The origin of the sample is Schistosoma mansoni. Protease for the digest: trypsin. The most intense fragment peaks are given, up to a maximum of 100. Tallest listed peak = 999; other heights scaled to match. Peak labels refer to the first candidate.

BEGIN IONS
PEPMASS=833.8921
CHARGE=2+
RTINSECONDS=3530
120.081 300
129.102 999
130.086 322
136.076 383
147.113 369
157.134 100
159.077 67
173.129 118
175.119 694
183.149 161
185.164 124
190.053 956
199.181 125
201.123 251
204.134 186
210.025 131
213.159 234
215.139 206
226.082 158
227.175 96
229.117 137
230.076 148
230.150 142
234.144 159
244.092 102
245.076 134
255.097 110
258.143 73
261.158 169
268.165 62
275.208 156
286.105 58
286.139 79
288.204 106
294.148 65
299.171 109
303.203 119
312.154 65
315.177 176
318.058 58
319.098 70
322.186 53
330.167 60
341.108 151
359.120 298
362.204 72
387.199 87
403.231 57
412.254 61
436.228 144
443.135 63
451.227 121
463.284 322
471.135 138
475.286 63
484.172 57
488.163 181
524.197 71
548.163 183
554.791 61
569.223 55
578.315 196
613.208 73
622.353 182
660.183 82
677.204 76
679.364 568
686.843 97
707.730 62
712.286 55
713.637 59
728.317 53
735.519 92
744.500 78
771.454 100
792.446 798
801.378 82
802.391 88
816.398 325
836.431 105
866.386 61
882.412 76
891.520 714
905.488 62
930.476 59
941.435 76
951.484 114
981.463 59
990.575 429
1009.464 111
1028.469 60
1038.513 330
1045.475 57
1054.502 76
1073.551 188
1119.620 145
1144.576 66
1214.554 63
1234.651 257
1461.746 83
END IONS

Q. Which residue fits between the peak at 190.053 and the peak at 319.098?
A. Observed 129.045, residue mass 129.043, matched to glutamate (E).

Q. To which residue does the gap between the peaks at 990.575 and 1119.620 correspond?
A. The difference is 129.045, which corresponds to glutamate (E), residue mass 129.043.

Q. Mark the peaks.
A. 129.102 -> y1-H2O | 130.086 -> y1-NH3 | 147.113 -> y1 | 190.053 -> b1 | 255.097 -> b2-CH4SO | 275.208 -> y2 | 312.154 -> internal LTD-H2O | 319.098 -> b2 | 330.167 -> internal LTD | 341.108 -> internal END-H2O | 359.120 -> internal END | 463.284 -> y4 | 488.163 -> internal ENDE | 548.163 -> b4 | 578.315 -> y5 | 613.208 -> b5-CH4SO | 660.183 -> b5-NH3 | 677.204 -> b5 | 679.364 -> y6 | 792.446 -> y7 | 891.520 -> y8 | 990.575 -> y9 | 1119.620 -> y10 | 1234.651 -> y11

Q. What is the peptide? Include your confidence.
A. [Acetyl]-M[Oxidation]ENDEVVLTDSTKK - 99%

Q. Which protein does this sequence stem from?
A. Putative mannose-1-phosphate guanyltransferase (G4V8W3), residues 1 to 14.

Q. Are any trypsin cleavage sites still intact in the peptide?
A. 1, on the C-terminal side of K13.

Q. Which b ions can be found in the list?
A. b1, b2, b4 and b5.

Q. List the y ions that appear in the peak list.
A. y1, y2, y4, y5, y6, y7, y8, y9, y10 and y11.